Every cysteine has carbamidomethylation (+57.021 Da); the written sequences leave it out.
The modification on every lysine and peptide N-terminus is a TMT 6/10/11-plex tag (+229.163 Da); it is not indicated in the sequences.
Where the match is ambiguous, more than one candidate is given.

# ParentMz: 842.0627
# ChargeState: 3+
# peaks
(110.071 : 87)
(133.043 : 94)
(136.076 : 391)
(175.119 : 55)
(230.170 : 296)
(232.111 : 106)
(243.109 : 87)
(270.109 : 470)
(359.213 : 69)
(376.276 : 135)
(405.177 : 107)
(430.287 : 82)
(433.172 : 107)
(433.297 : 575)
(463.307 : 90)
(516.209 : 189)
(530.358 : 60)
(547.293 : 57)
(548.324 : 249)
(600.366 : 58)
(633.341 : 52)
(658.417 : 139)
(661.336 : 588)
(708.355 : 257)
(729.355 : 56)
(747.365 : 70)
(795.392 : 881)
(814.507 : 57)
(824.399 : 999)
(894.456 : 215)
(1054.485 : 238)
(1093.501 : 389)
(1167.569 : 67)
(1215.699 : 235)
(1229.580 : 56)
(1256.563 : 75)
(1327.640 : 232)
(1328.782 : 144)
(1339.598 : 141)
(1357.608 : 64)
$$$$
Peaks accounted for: 376.276 y1+, 433.297 y2+, 548.324 y3+, 708.355 y4+, 795.392 y5+, 894.456 y6+, 1054.485 y7+, 1167.569 y8+, 359.213 b1+, 547.293 b3+, 661.336 b4+, 824.399 b5+, 1093.501 b8+, 1256.563 b9+, 1357.608 b10+, 1339.598 b10-H2O+, 633.341 a4+, 270.109 int PGD, 433.172 int YPGD, 133.043 C(cam) immonium, 136.076 Y immonium, 230.170 whole tag
Peptide call: ESTNYPGDYTLCVSCDGK - firm
Modified residues: only the fixed ones; Chemical formula: C101[13C]8H168N24[15N]2O38S2; Calculated mass: 2523.1663 Da; Explained intensity: 77%; Cleavages seen: 14 of 17; Species: Homo sapiens; Precursor neutral mass: 2523.166 Da; Stretches of unproven order: S2-T3, P6-D8

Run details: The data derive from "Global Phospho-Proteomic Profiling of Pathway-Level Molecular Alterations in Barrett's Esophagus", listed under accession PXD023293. Origin (species): Homo sapiens. Enzymatic digestion was performed using trypsin. Note that the instrument was Q Exactive HF-X. These are deconvoluted peaks, so an ion of higher charge, the precursor included, can appear at its 1+ m/z.